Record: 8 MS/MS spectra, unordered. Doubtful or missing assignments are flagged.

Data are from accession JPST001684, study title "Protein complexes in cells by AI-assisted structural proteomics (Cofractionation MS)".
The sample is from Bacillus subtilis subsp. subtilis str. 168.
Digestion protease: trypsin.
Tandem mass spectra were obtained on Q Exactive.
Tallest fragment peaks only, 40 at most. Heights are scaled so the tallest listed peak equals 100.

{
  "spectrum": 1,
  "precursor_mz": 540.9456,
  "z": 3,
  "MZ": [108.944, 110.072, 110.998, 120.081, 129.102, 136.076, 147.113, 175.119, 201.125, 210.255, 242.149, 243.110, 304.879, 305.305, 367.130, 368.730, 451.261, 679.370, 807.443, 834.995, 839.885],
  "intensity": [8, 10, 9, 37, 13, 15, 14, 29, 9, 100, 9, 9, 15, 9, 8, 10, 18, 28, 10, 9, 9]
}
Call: NQTEDLLQEVYIR
ID confidence: high, 90%
Runners-up: none
Error: -0.3 ppm | Bond coverage: 5 of 12 | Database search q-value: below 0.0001 | Protein: ECF RNA polymerase sigma factor SigX (sigX, P35165) | Measured neutral mass: 1619.815 Da | Stretches of unproven order: N1-Q2, T3-L7, E9-V10, Y11-I12
Peak identities: imm Y 136.076; y1 175.119; b2 243.110; y3 451.261; y5 679.370; y6 807.443

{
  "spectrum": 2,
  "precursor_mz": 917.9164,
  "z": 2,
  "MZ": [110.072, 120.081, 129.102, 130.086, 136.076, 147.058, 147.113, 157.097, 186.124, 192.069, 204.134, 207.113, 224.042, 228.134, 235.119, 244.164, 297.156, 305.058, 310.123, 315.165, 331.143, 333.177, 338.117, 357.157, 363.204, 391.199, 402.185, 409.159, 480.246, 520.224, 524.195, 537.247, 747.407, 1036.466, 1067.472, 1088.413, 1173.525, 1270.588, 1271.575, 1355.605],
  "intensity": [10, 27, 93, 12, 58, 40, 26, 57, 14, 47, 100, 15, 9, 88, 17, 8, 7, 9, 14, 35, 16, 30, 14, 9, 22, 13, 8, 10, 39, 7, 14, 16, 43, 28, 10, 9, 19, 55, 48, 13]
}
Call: GVAYC[+71.0371]PHC[+71.0371]DGPLFEGK
ID confidence: high, 90%
Runners-up: none
Protein: NADH dehydrogenase (ahpF, P42974) | Measured neutral mass: 1833.818 Da
Peak identities: imm H 110.072; imm F 120.081; a2 129.102; y1-17 130.086; imm Y 136.076; y1 147.113; b2 157.097; y2-18 186.124; y2 204.134; b3 228.134; internal PH 235.119; internal YC[+71.0371]-28 310.123; y3-18 315.165; y3 333.177; internal YC[+71.0371] 338.117; a4 363.204; b4 391.199; y4 480.246; internal PHC[+71.0371]D 524.195; y7 747.407; y9 1036.466; b9 1088.413; y10 1173.525; y11 1270.588; b12 1355.605

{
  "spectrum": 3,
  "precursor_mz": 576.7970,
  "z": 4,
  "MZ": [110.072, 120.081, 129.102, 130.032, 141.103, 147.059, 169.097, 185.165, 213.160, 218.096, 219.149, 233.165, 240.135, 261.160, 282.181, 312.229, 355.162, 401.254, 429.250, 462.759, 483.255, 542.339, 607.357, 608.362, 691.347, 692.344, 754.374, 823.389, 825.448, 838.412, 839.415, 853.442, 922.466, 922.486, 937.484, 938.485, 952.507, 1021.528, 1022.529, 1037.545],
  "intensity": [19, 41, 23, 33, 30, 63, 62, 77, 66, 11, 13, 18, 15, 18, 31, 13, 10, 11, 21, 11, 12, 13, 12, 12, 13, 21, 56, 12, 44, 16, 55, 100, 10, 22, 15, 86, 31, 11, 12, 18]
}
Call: IFSHGTLM[Oxidation]FDSAIDHVVSALK
ID confidence: low, 60%
Runners-up: something else [low, 40%]
Measured neutral mass: 2303.159 Da
Peak identities: imm H 110.072; imm F 120.081; y1-18 129.102; a2 233.165; b2 261.160; y19(2+) 1022.529

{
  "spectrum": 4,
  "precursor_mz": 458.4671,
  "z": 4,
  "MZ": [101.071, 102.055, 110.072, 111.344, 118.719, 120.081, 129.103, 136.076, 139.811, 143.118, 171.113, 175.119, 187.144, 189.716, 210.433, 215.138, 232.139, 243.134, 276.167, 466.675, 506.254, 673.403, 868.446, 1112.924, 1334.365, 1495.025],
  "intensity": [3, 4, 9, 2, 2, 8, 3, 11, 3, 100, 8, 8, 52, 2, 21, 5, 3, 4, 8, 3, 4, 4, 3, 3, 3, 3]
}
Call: TIYQYTADIKMFYC[+71.0371]
ID confidence: low, 60%
Runners-up: something else [low, 40%]
Measured neutral mass: 1829.839 Da
Peak identities: imm Q 101.071; imm F 120.081; imm Y 136.076; a2 187.144; b2 215.138; b4 506.254

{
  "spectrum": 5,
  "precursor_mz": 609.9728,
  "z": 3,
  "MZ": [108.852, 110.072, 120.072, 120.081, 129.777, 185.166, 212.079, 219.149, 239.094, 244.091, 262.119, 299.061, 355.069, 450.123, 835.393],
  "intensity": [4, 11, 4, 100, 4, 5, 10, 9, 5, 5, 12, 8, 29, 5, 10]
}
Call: GGFVLDQYIHTYSATR
ID confidence: low, 60%
Runners-up: something else [low, 40%]
Measured neutral mass: 1826.897 Da
Peak identities: imm H 110.072; imm F 120.081; internal DQ 244.091; b3 262.119; y7 835.393

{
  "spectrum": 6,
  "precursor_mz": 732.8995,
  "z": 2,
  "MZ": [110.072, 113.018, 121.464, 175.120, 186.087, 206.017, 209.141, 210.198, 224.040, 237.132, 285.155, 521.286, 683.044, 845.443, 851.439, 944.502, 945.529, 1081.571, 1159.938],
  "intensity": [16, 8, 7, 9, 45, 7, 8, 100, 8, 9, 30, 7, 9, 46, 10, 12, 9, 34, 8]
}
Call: ANVVHVTQGPSVTR
ID confidence: high, 90%
Runners-up: none
Error: -0.0 ppm | Bond coverage: 6 of 13 | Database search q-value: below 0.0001 | Protein: DNA translocase SftA (sftA, C0SP86) | Measured neutral mass: 1463.784 Da | Stretches of unproven order: A1-N2, T7-T13
Peak identities: imm H 110.072; y1 175.120; b2 186.087; internal VH-28 209.141; internal VH 237.132; b3 285.155; b5 521.286; y8 845.443; y9 944.502; y10 1081.571

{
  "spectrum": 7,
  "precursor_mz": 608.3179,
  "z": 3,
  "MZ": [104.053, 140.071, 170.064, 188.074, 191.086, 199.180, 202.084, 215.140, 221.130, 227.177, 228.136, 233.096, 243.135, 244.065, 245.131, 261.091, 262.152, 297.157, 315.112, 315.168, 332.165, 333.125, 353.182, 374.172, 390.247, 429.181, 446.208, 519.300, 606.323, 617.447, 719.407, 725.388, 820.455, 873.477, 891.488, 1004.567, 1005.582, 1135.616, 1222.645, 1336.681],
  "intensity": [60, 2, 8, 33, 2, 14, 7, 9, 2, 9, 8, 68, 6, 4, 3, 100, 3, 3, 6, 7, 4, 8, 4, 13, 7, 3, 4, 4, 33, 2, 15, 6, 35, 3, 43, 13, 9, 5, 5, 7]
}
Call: MEILNSMLATLSESRK
ID confidence: very high, 99%
Runners-up: none
Error: -0.5 ppm | Bond coverage: 11 of 15 | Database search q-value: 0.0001 | Protein: Polyribonucleotide nucleotidyltransferase (pnp, P50849) | Measured neutral mass: 1821.932 Da | Stretches of unproven order: M1-E2, S12-E13, S14-K16
Peak identities: imm M 104.053; internal IL-28 199.180; internal NS 202.084; internal TL 215.140; internal IL 227.177; internal LN 228.136; a2 233.096; internal EI 243.135; internal ML 245.131; b2 261.091; internal LNS-18 297.157; internal NSM-18 315.112; internal LNS 315.168; internal SML 332.165; internal NSM 333.125; b3 374.172; y3 390.247; internal LNSM 446.208; y5 606.323; y6 719.407; y13(2+) 725.388; y7 820.455; y8-18 873.477; y8 891.488; y9 1004.567; y10 1135.616; y11 1222.645; y12 1336.681

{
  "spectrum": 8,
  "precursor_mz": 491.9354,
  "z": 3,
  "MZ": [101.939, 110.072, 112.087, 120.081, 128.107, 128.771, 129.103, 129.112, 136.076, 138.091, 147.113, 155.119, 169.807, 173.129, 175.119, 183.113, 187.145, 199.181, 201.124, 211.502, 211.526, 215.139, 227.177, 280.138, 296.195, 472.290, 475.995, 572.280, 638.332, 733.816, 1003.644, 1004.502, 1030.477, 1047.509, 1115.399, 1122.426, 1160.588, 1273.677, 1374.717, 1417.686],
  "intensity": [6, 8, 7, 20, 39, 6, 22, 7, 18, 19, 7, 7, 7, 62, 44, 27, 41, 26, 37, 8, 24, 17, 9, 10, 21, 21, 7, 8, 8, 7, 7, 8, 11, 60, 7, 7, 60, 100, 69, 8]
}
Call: VTLLSEEIERER
ID confidence: high, 90%
Runners-up: none
Error: +0.6 ppm | Bond coverage: 5 of 11 | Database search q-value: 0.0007 | Protein: DNA translocase SftA (sftA, C0SP86) | Measured neutral mass: 1472.784 Da | Stretches of unproven order: S5-E11
Peak identities: imm R-17 112.087; imm R 129.112; a2 173.129; y1 175.119; b2-18 183.113; internal TL-28 187.145; internal LL-28 199.181; b2 201.124; internal TL 215.139; internal LL 227.177; b3-18 296.195; y4-17 572.280; y8-17 1030.477; y8 1047.509; y9 1160.588; y10 1273.677; y11 1374.717